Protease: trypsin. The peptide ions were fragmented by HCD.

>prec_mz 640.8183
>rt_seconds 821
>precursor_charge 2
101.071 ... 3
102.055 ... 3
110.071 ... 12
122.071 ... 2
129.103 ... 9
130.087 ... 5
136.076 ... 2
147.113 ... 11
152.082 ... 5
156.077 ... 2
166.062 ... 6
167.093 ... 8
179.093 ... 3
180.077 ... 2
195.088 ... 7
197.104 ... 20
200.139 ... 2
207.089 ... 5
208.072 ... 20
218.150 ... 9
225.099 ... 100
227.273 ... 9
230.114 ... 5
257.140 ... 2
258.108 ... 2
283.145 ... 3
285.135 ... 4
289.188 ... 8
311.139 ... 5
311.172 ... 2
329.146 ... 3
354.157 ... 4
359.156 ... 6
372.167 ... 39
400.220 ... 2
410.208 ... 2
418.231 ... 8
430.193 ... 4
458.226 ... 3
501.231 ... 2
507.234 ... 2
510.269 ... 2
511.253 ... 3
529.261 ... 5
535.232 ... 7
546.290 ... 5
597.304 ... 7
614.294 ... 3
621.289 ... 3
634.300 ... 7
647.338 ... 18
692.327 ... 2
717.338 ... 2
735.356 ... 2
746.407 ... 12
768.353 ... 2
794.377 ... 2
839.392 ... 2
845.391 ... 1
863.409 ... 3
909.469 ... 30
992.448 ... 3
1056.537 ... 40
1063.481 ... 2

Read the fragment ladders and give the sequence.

The precursor at m/z 640.8183, charge 2+, has a neutral mass of 1279.622 Da.

Reading from the C-terminal end, the y series starts at water plus a proton (19.018):
y1 147.113: +128.095 = K
y2 218.150: +71.037 = A
y3 289.188: +71.038 = A
y4 418.231: +129.043 = E
y5 546.290: +128.059 = Q
y6 647.338: +101.048 = T
y7 746.407: +99.069 = V
y8 909.469: +163.062 = Y
y9 1056.537: +147.068 = F
Delta (MH+ - last y): 224.09 = tentatively H + S, order unknown

b series (read from the N-terminus; start 1.007, a proton):
b2 225.099: +224.092 = tentatively H + S, order unknown
b3 372.167: +147.068 = F
b4 535.232: +163.065 = Y
b5 634.300: +99.068 = V
b7 863.409: +229.109 = tentatively Q + T, order unknown
b8 992.448: +129.039 = E
b9 1063.481: +71.033 = A
From the last b ion to the whole peptide (MH+ - H2O): 199.14 = tentatively A + K, order unknown

Partial sequence: <gap 224.092>FYVTQEAAK.

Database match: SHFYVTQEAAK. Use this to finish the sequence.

The gap of 224.092 is SH, calculated 224.091.
Its calculated mass is 1279.620 Da, and the precursor gives 1279.622.

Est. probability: 0.99
Assigned peaks: 147.113 = y1+ | 218.150 = y2+ | 289.188 = y3+ | 418.231 = y4+ | 546.290 = y5+ | 647.338 = y6+ | 746.407 = y7+ | 909.469 = y8+ | 1056.537 = y9+ | 597.304 = y10++ | 225.099 = b2+ | 372.167 = b3+ | 535.232 = b4+ | 634.300 = b5+ | 863.409 = b7+ | 992.448 = b8+ | 1063.481 = b9+ | 129.103 = y1-H2O+ | 130.087 = y1-NH3+ | 200.139 = y2-H2O+ | 400.220 = y4-H2O+ | 529.261 = y5-NH3+ | 207.089 = b2-H2O+ | 354.157 = b3-H2O+ | 717.338 = b6-H2O+ | 845.391 = b7-H2O+ | 197.104 = a2+ | 507.234 = a4+ | 230.114 = int(TQ) | 257.140 = int(HF-CO) | 258.108 = int(QE) | 283.145 = int(FY-CO) | 285.135 = int(HF) | 311.139 = int(FY) | 329.146 = int(QEA) | 359.156 = int(TQE) | 410.208 = int(FYV) | 430.193 = int(TQEA) | 458.226 = int(VTQE) | 511.253 = int(FYVT) | 101.071 = imm Q | 102.055 = imm E | 110.071 = imm H | 136.076 = imm Y